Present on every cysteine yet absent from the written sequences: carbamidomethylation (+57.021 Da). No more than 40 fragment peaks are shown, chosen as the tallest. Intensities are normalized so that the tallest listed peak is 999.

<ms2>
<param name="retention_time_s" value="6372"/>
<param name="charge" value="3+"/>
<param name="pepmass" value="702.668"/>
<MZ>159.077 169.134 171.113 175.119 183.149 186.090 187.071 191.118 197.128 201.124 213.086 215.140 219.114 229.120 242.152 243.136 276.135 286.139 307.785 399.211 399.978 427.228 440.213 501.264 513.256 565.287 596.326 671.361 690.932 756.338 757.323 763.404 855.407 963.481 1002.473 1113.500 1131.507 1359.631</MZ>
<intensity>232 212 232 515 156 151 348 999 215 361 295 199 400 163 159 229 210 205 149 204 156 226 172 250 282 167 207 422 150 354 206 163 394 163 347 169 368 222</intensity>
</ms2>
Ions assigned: TG internal (159.077) | GL internal (171.113) | y1 (175.119) | GE internal (187.071) | a2 (191.118) | LD-28 internal (201.124) | LE-28 internal (215.140) | b2 (219.114) | LD internal (229.120) | LE internal (243.136) | b3 (276.135) | GLD internal (286.139) | y3 (399.211) | y4 (513.256) | y6 (756.338) | y7 (855.407) | y8 (1002.473) | y9-18 (1113.500) | y9 (1131.507) | y11 (1359.631)
Candidate peptides:
1) AFGEATGLDLEFVQDNHSR [99%]
PTMs: none; Calculated mass: 2104.9814 Da; Explained intensity: 64%; Backbone bonds with an ion: 10 of 18; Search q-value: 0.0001; Protein: dTDP-4-dehydrorhamnose 3,5-epimerase (rfbC, Q1LJS1); Location: 36-54; Taxon: Cupriavidus metallidurans; Neutral mass: 2104.982 Da

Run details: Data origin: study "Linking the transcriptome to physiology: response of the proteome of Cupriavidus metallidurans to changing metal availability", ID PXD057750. The analysed material came from Cupriavidus metallidurans CH34. Experimental condition: medium: Tris-buffered mineral salt medium with sodium gluconate. The proteins were cleaved with trypsin. Mass spectrometer Orbitrap Exploris 480, fragmentation HCD.